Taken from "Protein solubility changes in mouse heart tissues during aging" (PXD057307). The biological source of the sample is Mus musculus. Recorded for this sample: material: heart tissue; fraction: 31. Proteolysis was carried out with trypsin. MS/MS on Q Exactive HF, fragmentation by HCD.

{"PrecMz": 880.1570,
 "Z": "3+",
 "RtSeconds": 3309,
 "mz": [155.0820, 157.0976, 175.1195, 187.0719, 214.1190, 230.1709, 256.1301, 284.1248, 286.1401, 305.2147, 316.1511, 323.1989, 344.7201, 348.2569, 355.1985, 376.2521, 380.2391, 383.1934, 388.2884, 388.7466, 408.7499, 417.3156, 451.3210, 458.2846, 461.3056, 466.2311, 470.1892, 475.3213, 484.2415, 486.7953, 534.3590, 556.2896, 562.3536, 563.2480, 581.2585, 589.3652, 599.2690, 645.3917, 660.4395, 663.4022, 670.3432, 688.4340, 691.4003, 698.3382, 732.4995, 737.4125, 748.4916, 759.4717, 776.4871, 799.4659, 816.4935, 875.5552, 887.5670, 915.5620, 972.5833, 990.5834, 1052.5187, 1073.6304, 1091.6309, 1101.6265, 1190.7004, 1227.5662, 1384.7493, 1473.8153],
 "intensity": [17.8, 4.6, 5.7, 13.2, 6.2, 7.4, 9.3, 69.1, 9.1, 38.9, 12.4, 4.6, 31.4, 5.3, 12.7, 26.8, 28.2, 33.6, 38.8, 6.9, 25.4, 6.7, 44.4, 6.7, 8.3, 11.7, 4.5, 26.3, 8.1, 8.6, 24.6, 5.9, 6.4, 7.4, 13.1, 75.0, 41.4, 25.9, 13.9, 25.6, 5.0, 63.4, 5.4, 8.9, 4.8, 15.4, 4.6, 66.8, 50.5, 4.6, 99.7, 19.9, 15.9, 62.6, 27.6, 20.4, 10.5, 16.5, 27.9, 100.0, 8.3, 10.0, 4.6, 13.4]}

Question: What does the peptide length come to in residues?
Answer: Number of residues: 20.

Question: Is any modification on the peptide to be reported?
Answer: Yes, this peptide carries a TMTpro tag on the N-terminus, oxidation on M19 and a TMTpro tag on K20.

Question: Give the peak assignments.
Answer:
| m/z | ion |
|---|---|
| 451.3210 | y1 +K(tmtpro) |
| 376.2521 | b1 +(tmtpro)-A |
| 475.3213 | b2 +V |
| 589.3652 | b3 +N |
| 688.4340 | b4 +V |
| 759.4717 | b5 +A |
| 816.4935 | b6 +G |
| 915.5620 | b7 +V |
| 972.5833 | b8 +G |
| 1101.6265 | b9 +E |
| 1384.7493 | b12 +PGE |
| 534.3590 | y2-64 |
| 663.4022 | y3-64 |
| 355.1985 | y3-18^2 |
| 776.4871 | y4-64 |
| 875.5552 | y5-64 |
| 990.5834 | y6-64 |
| 1091.6309 | y7-64 |
| 1190.7004 | y8-64 |
| 1473.8153 | y11-64 |
| 799.4659 | b6-17 |
| 348.2569 | a1 |
| 660.4395 | a4 |
| 887.5670 | a7 |
| 1073.6304 | a9 |
| 155.0820 | internal-PG |
| 157.0976 | internal-GV |
| 187.0719 | internal-GE |
| 214.1190 | internal-VN |
| 284.1248 | internal-GEP |
| 286.1401 | internal-VGE |
| 316.1511 | internal-VTD |
| 383.1934 | internal-VGEP |
| 484.2415 | internal-PGEVT |
| 599.2690 | internal-PGEVTD |
| 305.2147 | intact tag |

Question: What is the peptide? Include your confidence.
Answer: (tmtpro)-AVNVAGVGEPGEVTDVIEM(ox)K(tmtpro)
Assignment confidence: 90%

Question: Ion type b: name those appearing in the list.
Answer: b1, b2, b3, b4, b5, b6, b7, b8, b9 and b12.

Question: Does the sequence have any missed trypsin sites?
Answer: The peptide contains none.